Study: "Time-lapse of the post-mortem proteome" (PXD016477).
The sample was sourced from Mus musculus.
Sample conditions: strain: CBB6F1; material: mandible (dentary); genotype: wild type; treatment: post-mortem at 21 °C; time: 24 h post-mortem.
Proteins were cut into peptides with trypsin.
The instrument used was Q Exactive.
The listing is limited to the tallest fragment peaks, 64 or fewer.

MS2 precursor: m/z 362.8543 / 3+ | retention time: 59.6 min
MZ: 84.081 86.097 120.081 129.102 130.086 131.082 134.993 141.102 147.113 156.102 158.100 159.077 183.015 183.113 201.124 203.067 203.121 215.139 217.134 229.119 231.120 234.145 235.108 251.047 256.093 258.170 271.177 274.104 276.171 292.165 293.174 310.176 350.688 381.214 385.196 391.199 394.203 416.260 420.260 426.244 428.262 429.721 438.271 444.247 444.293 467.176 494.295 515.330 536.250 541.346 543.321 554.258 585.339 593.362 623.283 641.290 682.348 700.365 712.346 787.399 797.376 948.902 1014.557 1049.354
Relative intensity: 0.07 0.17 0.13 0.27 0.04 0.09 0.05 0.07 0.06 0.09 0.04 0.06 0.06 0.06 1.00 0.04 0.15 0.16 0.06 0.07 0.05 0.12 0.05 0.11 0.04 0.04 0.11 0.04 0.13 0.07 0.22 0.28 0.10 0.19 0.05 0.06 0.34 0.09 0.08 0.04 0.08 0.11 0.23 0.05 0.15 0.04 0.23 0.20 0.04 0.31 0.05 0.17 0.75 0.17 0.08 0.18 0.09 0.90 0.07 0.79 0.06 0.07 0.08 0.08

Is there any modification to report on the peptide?
No, there is none to report.

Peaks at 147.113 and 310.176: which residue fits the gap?
They sit 163.063 apart, and that matches tyrosine (Y) (residue mass 163.063).

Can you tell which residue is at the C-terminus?
It is lysine (K).

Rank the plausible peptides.
DIASDFKYK
Reliability: confident, 99%

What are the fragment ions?
84.08 -> immonium K-NH3; 86.10 -> immonium L/I; 120.08 -> immonium F; 129.10 -> y(1)-H2O; 130.09 -> y(1)-NH3; 131.08 -> int(AS-CO); 147.11 -> y(1); 159.08 -> int(AS); 201.12 -> a(2); 203.07 -> int(SD); 229.12 -> b(2); 256.09 -> int(ASD-H2O); 274.10 -> int(ASD); 276.17 -> int(FK); 292.17 -> y(2)-H2O; 293.17 -> y(4)(2+); 310.18 -> y(2); 350.69 -> y(5)(2+); 385.20 -> y(6)-H2O(2+); 391.20 -> int(DFK); 394.20 -> y(6)(2+); 420.26 -> y(3)-H2O; 429.72 -> y(7)(2+); 438.27 -> y(3); 554.26 -> int(DFKY); 585.34 -> y(4); 700.37 -> y(5); 787.40 -> y(6)

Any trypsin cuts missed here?
The enzyme failed to cut after K7, giving a count of 1.

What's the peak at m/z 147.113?
m/z 147.113: y(1), the last residue (K), charge 1+.

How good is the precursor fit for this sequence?
By calculation the m/z is 362.8537, which means an error of +1.6 ppm.